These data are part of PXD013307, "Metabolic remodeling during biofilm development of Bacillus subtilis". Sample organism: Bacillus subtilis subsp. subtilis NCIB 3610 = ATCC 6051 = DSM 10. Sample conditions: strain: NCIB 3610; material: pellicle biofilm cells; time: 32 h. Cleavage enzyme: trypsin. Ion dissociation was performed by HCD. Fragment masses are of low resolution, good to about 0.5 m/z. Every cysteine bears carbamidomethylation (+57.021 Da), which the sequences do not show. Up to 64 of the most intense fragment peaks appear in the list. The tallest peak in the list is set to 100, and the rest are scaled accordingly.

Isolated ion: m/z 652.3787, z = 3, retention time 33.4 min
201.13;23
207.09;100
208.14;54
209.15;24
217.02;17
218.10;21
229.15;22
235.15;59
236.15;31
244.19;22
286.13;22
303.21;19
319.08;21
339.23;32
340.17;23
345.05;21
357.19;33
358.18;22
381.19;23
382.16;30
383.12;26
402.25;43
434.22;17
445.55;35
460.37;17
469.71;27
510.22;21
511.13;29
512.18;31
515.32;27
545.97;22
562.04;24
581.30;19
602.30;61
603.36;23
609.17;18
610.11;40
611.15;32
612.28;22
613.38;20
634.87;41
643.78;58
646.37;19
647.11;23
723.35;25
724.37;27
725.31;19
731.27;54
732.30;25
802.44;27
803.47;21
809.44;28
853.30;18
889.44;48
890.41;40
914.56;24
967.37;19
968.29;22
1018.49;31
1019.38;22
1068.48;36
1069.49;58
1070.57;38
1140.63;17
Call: KPLKLEEVESAESIVKR
Confidence in the match: 0.99
PTMs: none
Chemical formula: C86H151N23O28
Precursor error: +2.2 ppm
Intensity explained: 30%
Source protein: Glutamate synthase [NADPH] large chain (gltA, P39812)
Residues: 847-863
Precursor neutral mass: 1954.114 Da
Order not fixed by the main ion series: K1-L3, K4-V8, K16-R17
Peak annotations:
201.13;23 [n/a]
207.09;100 [n/a]
208.14;54 [n/a]
209.15;24 [n/a]
217.02;17 [n/a]
218.10;21 [n/a]
229.15;22 [n/a]
235.15;59 [n/a]
236.15;31 [n/a]
244.19;22 [n/a]
286.13;22 [y2-NH3]
303.21;19 [y2]
319.08;21 [n/a]
339.23;32 [b3]
340.17;23 [n/a]
345.05;21 [n/a]
357.19;33 [n/a]
358.18;22 [n/a]
381.19;23 [n/a]
382.16;30 [n/a]
383.12;26 [n/a]
402.25;43 [y3]
434.22;17 [n/a]
445.55;35 [y8^2+]
460.37;17 [b8-H2O^2+]
469.71;27 [b8^2+]
510.22;21 [y9^2+]
511.13;29 [n/a]
512.18;31 [n/a]
515.32;27 [y4]
545.97;22 [n/a]
562.04;24 [n/a]
581.30;19 [n/a]
602.30;61 [y5]
603.36;23 [y5 13C]
609.17;18 [n/a]
610.11;40 [n/a]
611.15;32 [n/a]
612.28;22 [n/a]
613.38;20 [n/a]
634.87;41 [n/a]
643.78;58 [n/a]
646.37;19 [parent-H2O^3+]
647.11;23 [n/a]
723.35;25 [n/a]
724.37;27 [n/a]
725.31;19 [n/a]
731.27;54 [y6]
732.30;25 [y6 13C]
802.44;27 [y7]
803.47;21 [n/a]
809.44;28 [y14^2+]
853.30;18 [n/a]
889.44;48 [y8]
890.41;40 [n/a]
914.56;24 [n/a]
967.37;19 [n/a]
968.29;22 [n/a]
1018.49;31 [y9]
1019.38;22 [y9 13C]
1068.48;36 [n/a]
1069.49;58 [n/a]
1070.57;38 [n/a]
1140.63;17 [n/a]